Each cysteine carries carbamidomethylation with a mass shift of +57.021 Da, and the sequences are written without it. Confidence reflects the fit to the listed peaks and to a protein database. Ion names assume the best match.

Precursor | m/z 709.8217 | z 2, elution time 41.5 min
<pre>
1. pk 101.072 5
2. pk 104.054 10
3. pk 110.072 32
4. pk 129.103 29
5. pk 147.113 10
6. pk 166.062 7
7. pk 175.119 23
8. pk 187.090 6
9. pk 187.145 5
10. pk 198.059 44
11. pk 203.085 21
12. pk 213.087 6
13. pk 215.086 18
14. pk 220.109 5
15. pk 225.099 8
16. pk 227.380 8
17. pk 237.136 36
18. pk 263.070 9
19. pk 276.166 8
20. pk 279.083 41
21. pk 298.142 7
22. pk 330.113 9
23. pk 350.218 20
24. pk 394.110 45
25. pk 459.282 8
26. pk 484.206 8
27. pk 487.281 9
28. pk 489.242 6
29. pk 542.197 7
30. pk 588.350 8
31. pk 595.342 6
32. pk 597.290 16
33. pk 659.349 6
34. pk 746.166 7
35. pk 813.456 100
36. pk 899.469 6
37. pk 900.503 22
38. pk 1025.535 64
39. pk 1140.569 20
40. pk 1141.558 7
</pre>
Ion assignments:
m/z 175.119: y1 +R
m/z 276.166: y2 +T
m/z 588.350: y5 +AQI
m/z 813.456: y7 +PQ
m/z 1025.535: y9 +PD
m/z 1140.569: y10 +D
m/z 279.083: b2 +M[Oxidation]M
m/z 394.110: b3 +D
m/z 215.086: b2-CH4SO
m/z 330.113: b3-CH4SO
m/z 213.087: DP internal
m/z 101.072: imm. Q
m/z 104.054: imm. M
Rank 1: M[Oxidation]MDPDPQAQITR [tentative, 60%]; or MM[Oxidation]DPDPQAQITR [speculative, 35%]
The peaks do not settle the modification site.
From protein: SAM-dependent methyltransferase (Pden_1954, A1B3F2)

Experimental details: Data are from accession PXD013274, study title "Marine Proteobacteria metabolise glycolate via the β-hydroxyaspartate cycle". Biological source: Paracoccus denitrificans PD1222. Sample conditions: strain: PD1222; material: cells; time: mid-exponential phase; extract: SDS lysate, tryptic peptides (SP3). The peptides come from proteins digested with trypsin. The spectra were recorded on Q Exactive.